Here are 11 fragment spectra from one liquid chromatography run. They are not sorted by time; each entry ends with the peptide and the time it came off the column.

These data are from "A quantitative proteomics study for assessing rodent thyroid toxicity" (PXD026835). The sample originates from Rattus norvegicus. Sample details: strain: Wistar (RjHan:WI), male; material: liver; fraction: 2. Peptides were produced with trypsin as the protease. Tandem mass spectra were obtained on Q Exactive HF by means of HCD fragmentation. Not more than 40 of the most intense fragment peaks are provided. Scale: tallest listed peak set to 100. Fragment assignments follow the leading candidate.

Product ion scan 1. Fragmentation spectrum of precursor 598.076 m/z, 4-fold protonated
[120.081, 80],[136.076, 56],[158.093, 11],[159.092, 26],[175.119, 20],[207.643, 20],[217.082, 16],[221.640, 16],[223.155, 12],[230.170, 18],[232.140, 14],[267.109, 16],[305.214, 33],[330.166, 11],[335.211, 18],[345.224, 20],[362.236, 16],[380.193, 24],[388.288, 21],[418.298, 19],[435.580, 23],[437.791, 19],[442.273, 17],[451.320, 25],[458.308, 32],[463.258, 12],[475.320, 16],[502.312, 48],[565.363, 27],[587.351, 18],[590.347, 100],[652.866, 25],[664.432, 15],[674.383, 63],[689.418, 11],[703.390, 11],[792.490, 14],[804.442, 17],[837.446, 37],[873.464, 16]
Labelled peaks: imm. F 120.08; imm. Y 136.08; y_1-NH3 158.09; imm. W 159.09; y_1 175.12; internal DT 217.08; b_1++ 221.64; y_2 232.14; intact tag 305.21; internal SEI 330.17; b_3+++ 335.21; y_3 345.22; b_5+++ 435.58; b_2++ 437.79; b_1 442.27; y_4 458.31; b_3++ 502.31; y_5 587.35; b_5++ 652.87; y_6 674.38; b_6++ 703.39; y_7 837.45
Potential peptides:
#1 (+304.21)-HK(+304.21)EWDTFYSEILGR 99%
RT: 94.3 min

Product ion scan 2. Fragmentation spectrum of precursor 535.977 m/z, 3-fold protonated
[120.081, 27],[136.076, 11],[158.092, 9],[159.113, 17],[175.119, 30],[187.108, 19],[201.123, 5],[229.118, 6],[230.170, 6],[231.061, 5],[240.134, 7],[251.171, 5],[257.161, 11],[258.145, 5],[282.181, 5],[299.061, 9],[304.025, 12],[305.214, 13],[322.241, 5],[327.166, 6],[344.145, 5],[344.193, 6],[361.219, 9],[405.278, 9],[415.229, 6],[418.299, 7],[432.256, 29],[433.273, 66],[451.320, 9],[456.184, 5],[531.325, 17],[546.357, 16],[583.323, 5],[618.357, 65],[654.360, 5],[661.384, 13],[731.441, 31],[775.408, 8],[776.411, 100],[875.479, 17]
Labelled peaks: y_1-NH3 158.09; internal SV-CO 159.11; y_1 175.12; internal SV 187.11; internal LS 201.12; internal ID 229.12; internal DD 231.06; internal SVA-H2O 240.13; y_2-NH3 257.16; internal SVA 258.15; intact tag 305.21; internal IDD 344.15; y_3-NH3 344.19; y_3 361.22; a_1 405.28; y_4-NH3 415.23; y_4 432.26; b_1 433.27; y_5 531.33; b_2 546.36; y_6 618.36; b_3 661.38; y_7 731.44; b_4 776.41; b_5 875.48
Potential peptides:
#1 (+304.21)-QIDDVLSVASVR 99%
RT: 85.2 min

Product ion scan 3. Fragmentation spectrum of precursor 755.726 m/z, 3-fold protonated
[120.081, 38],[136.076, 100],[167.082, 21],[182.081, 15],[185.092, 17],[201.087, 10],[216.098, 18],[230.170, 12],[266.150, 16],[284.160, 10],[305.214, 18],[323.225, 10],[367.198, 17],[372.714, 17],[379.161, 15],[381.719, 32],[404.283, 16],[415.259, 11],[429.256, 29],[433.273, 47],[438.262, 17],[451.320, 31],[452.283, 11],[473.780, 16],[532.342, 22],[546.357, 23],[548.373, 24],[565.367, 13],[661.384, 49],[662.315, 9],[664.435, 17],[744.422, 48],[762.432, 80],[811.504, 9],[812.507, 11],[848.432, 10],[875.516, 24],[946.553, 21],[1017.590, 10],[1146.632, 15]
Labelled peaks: imm. Y 136.08; internal PS-H2O 167.08; y_1 182.08; internal PS 185.09; internal AE 201.09; internal TN 216.10; internal PSV-H2O 266.15; internal PSV 284.16; intact tag 305.21; internal TNY 379.16; b_1 433.27; b_2 546.36; b_3 661.38; internal PSVTNY 662.32; b_4-H2O 744.42; b_4 762.43; b_5 875.52; b_6 946.55; b_7 1017.59; b_8 1146.63
Potential peptides:
#1 (+304.21)-QIDTLAAEYPSVTNYLY 99%
RT: 113.5 min

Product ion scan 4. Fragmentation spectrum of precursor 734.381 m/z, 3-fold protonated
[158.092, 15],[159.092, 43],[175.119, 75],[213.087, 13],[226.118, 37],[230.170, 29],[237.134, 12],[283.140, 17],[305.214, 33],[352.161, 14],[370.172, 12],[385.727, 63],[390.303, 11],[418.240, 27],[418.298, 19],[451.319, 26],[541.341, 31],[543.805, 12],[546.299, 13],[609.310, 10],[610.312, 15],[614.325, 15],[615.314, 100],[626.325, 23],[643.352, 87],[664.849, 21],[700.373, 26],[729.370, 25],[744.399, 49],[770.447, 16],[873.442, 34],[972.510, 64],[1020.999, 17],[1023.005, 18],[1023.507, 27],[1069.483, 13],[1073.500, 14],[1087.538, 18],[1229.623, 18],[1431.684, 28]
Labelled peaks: y_1-NH3 158.09; imm. W 159.09; y_1 175.12; internal PD 213.09; internal PQ 226.12; internal PQG 283.14; intact tag 305.21; internal PQGS 370.17; b_4++ 385.73; y_4 418.24; b_2-NH3 541.34; y_5 546.30; b_8++ 615.31; y_6-NH3 626.33; y_6 643.35; b_9++ 664.85; b_10++ 729.37; y_7 744.40; b_4 770.45; y_8 873.44; y_9 972.51; y_10 1087.54; b_8 1229.62; y_13 1431.68
Potential peptides:
#1 (+304.21)-PRPDGTWDVETPQGSVR 99%
RT: 58.3 min

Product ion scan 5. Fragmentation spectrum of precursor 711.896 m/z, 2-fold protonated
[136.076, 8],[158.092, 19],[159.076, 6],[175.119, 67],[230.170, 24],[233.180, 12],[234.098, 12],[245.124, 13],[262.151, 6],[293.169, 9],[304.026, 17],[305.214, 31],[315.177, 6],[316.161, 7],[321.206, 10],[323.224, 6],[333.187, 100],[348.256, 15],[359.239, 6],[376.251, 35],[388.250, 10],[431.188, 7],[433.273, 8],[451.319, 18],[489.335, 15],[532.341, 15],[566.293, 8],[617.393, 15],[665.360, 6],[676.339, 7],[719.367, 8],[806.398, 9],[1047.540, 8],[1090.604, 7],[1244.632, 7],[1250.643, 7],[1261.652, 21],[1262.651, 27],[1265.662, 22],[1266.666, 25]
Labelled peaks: y_1-NH3 158.09; internal GT 159.08; y_1 175.12; y_2-NH3 245.12; y_2 262.15; intact tag 305.21; y_3-H2O 315.18; y_3-NH3 316.16; y_3 333.19; a_1 348.26; b_1 376.25; y_4-NH3 431.19; b_2 489.34; b_3 617.39; y_7 719.37; y_8 806.40; y_10 1047.54; b_8 1090.60
Potential peptides:
#1 (+304.21)-ALQSGTLDASR 99%
RT: 47.5 min

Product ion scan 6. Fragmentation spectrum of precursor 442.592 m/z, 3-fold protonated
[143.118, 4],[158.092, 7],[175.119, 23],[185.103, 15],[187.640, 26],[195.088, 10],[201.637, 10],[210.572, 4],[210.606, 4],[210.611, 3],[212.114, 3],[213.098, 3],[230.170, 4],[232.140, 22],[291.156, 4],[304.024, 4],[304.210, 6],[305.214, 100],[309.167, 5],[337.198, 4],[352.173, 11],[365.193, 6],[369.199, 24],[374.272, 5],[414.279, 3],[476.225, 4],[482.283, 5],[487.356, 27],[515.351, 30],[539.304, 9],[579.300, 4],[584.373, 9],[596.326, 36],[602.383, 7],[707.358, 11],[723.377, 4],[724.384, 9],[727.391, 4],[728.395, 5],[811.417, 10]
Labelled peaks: y_1-NH3 158.09; y_1 175.12; y_3++ 185.10; internal HG 195.09; y_2 232.14; intact tag 305.21; y_3-NH3 352.17; internal GGIH 365.19; y_3 369.20; a_1 374.27; y_4 482.28; a_2 487.36; b_2 515.35; y_5 539.30; y_6-NH3 579.30; b_3-H2O 584.37; y_6 596.33; b_3 602.38; y_7-NH3 707.36; y_7 724.38; y_8 811.42
Potential peptides:
#1 (+304.21)-PISQGGIHGR 99%
RT: 30.4 min

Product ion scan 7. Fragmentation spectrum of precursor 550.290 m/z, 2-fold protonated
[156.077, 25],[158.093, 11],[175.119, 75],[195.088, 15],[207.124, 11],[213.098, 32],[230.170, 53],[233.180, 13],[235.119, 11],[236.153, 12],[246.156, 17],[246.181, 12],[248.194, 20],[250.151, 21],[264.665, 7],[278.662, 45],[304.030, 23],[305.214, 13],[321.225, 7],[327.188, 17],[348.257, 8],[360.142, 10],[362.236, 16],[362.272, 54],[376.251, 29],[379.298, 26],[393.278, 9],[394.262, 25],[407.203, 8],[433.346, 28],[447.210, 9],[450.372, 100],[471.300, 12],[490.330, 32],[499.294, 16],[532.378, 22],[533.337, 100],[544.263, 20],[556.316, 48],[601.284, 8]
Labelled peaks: y_1 156.08; y_2-H2O 195.09; y_2 213.10; intact tag 305.21; b_4++ 327.19; b_1 362.24; y_4 447.21; a_2 471.30; b_2 499.29; y_5 544.26; b_3 556.32; y_6 601.28
Potential peptides:
#1 (+304.21)-GHGPPHGH 99%
RT: 11.4 min

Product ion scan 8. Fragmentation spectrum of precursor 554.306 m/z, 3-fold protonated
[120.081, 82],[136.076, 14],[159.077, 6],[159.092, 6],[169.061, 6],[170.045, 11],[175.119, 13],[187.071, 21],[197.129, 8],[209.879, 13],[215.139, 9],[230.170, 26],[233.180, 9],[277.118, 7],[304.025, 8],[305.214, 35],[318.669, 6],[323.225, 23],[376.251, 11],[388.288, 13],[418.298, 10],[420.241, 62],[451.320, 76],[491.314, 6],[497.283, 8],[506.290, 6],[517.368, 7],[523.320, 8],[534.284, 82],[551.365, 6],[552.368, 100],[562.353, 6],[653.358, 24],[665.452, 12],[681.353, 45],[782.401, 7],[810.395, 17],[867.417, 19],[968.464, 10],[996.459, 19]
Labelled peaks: imm. F 120.08; internal EG-CO 159.08; internal EG-H2O 169.06; internal EG 187.07; internal IT-H2O 197.13; internal IT 215.14; internal FE 277.12; intact tag 305.21; b_1 420.24; y_1 451.32; a_2 506.29; b_2 534.28; y_2 552.37; a_3 653.36; y_3 665.45; b_3 681.35; a_4 782.40; b_4 810.40; b_5 867.42; a_6 968.46; b_6 996.46
Potential peptides:
#1 (+304.21)-N(+0.98)NFEGEITK(+304.21) 98%
RT: 65.8 min

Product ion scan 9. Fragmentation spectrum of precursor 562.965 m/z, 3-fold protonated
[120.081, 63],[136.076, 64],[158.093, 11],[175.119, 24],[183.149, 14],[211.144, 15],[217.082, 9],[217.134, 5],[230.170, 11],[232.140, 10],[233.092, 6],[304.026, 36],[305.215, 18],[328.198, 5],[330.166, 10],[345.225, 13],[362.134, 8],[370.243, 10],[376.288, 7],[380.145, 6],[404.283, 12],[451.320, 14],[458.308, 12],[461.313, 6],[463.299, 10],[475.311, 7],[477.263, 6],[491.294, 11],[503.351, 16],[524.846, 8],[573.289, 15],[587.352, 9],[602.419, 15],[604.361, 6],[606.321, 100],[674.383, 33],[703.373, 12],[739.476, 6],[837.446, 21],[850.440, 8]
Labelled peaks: imm. F 120.08; imm. Y 136.08; y_1-NH3 158.09; y_1 175.12; internal SE 217.08; y_2 232.14; intact tag 305.22; y_3-NH3 328.20; internal SEI 330.17; y_3 345.23; internal YSE-H2O 362.13; internal YSE 380.15; y_4 458.31; a_1 463.30; b_1 491.29; y_5 587.35; b_2 606.32; y_6 674.38; b_3 703.37; y_7 837.45; b_4 850.44
Potential peptides:
#1 (+304.21)-WDPFYSEILGR 99%
RT: 107.2 min

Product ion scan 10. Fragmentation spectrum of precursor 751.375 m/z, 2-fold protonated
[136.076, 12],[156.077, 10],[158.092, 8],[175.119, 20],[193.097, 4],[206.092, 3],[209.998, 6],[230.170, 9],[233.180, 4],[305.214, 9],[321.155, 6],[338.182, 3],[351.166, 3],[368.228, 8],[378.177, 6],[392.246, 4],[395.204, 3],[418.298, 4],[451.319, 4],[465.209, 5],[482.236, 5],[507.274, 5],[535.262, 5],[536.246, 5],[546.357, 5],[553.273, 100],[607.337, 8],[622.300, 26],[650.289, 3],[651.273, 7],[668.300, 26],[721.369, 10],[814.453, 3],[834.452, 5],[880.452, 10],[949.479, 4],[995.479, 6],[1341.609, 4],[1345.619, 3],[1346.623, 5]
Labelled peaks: imm. Y 136.08; y_1-NH3 158.09; y_1 175.12; intact tag 305.21; y_2-NH3 321.16; y_2 338.18; y_3-NH3 378.18; b_1 392.25; y_3 395.20; y_4-NH3 465.21; y_4 482.24; b_2 507.27; y_5-H2O 535.26; y_5-NH3 536.25; y_5 553.27; b_3 622.30; y_6-H2O 650.29; y_6-NH3 651.27; y_6 668.30; b_4 721.37; b_5 834.45; y_8 880.45; b_6 949.48; y_9 995.48
Potential peptides:
#1 (+304.21)-SDDVIN(+0.98)ASGYR 99%
RT: 53.9 min

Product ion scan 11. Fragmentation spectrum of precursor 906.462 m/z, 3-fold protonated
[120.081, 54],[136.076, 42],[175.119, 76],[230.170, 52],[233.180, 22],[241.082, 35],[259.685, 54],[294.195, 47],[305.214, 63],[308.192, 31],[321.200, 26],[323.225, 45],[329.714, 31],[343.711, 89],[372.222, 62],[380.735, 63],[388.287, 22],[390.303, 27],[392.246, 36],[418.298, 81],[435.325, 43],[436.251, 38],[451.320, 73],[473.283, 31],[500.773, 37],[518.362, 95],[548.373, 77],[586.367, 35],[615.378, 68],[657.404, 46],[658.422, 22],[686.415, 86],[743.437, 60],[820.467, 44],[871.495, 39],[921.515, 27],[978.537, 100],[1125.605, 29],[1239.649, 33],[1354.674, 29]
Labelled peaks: imm. F 120.08; imm. Y 136.08; y_1 175.12; intact tag 305.21; a_1 390.30; b_1 418.30; y_4 473.28; y_5 586.37; b_3-CH4SO 615.38; y_6 657.40; b_4-CH4SO 686.42; b_5-CH4SO 743.44; y_7 820.47; b_6-CH4SO 871.50; y_8 921.52; y_9 978.54; y_10 1125.61; y_11 1239.65; y_12 1354.67
Potential peptides:
#1 (+304.21)-IM(+15.99)NAGQEEGIDNFGTYALNALR 90%
RT: 91.0 min